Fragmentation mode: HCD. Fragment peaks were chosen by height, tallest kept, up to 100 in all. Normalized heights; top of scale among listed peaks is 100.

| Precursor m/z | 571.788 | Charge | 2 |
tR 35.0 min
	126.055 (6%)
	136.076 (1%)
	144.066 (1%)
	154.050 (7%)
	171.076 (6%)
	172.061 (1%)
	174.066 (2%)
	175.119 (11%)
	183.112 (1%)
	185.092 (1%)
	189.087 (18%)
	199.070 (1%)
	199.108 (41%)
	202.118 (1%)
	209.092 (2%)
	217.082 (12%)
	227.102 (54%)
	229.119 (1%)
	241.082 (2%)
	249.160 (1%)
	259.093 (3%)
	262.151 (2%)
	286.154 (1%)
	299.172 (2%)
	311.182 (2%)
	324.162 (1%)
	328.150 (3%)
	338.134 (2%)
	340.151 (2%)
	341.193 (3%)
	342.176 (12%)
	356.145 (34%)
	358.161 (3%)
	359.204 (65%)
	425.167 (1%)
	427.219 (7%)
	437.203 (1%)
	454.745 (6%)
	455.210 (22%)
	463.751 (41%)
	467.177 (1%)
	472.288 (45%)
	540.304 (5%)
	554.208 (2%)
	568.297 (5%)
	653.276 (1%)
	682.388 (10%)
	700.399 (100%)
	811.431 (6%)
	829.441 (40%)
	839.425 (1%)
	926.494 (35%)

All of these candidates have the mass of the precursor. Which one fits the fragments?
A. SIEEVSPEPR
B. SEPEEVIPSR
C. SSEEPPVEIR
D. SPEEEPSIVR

Choice B (SEPEEVIPSR). Matching b and y ions: 1 for A, 9 for B, 1 for C and 4 for D.

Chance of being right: 99%
Peak labels:
  175.119 y1
  185.092 int(PS)
  189.087 a2
  199.070 b2-H2O
  199.108 int(EP-CO)
  209.092 int(EP-H2O)
  217.082 b2
  227.102 int(EP)
  229.119 int(EV)
  241.082 int(EE-H2O)
  259.093 int(EE)
  262.151 y2
  338.134 int(EPE-H2O)
  340.151 int(EEV-H2O)
  341.193 y3-H2O
  342.176 y3-NH3
  356.145 int(EPE)
  358.161 int(EEV)
  359.204 y3
  425.167 b4-H2O
  454.745 y8-H2O²⁺
  455.210 int(PEEV)
  463.751 y8²⁺
  472.288 y4
  554.208 b5-H2O
  568.297 int(PEEVI)
  653.276 b6-H2O
  682.388 y6-H2O
  700.399 y6
  811.431 y7-H2O
  829.441 y7
  926.494 y8